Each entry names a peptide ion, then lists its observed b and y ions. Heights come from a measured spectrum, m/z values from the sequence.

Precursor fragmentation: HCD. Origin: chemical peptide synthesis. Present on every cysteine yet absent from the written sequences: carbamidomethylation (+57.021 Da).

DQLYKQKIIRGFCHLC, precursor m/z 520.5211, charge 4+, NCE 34
(179.048 100) [y1]
(244.093 45) [b2]
(292.133 23) [y2]
(357.177 9) [b3]
(435.230 2) [y10^3]
(475.210 1) [y7^2]
(477.916 2) [y11^3]
(520.615 14) [y12^3]
(531.752 10) [y8^2]
(550.964 1) [b13^3]
(574.969 21) [y13^3]
(588.294 13) [y9^2]
(596.651 3) [b14^3]
(612.664 23) [y14^3]
(652.342 11) [y10^2]
(716.371 18) [y11^2]
(745.928 1) [b12^2]
(776.394 1) [b6]
(780.419 14) [y12^2]
(793.312 1) [y6]
(825.943 6) [b13^2]
(861.950 4) [y13^2]
(894.472 3) [b14^2]
(1062.497 1) [y8]
(1175.581 1) [y9]
(1303.676 1) [y10]

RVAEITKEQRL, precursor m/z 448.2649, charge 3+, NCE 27
(132.102 2) [y1]
(228.632 2) [b4^2]
(256.177 1) [b2]
(273.156 1) [y4^2]
(288.203 3) [y2]
(327.214 7) [b3]
(335.698 9) [b6^2]
(337.203 28) [y5^2]
(387.727 33) [y6^2]
(399.745 1) [b7^2]
(416.262 35) [y3]
(444.269 26) [y7^2]
(456.257 100) [b4]
(464.267 14) [b8^2]
(508.790 1) [y8^2]
(528.296 3) [b9^2]
(544.309 3) [y9^2]
(545.304 89) [y4]
(569.341 64) [b5]
(593.843 1) [y10^2]
(606.346 1) [b10^2]
(670.388 48) [b6]
(673.399 50) [y5]
(774.447 29) [y6]
(798.483 3) [b7]
(887.531 2) [y7]

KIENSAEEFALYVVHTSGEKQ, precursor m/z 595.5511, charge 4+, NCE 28
(147.076 51) [y1]
(242.186 5) [b2]
(243.140 3) [b4^2]
(275.171 4) [y2]
(322.174 4) [b6^2]
(371.229 3) [b3]
(383.196 30) [y10^3]
(393.691 6) [y7^2]
(443.225 12) [y8^2]
(451.217 12) [b8^2]
(461.235 4) [y4]
(492.759 28) [y9^2]
(493.593 6) [y13^3]
(524.751 6) [b9^2]
(560.269 8) [b10^2]
(572.304 15) [b5]
(574.291 100) [y10^2]
(630.833 74) [y11^2]
(643.341 22) [b6]
(649.315 10) [y6]
(666.351 70) [y12^2]
(739.886 36) [y13^2]
(772.384 24) [b7]
(786.374 13) [y7]
(804.407 17) [y14^2]
(868.928 8) [y15^2]
(885.442 10) [y8]
(901.426 44) [b8]
(984.511 5) [y9]
(1048.495 9) [b9]
(1119.532 6) [b10]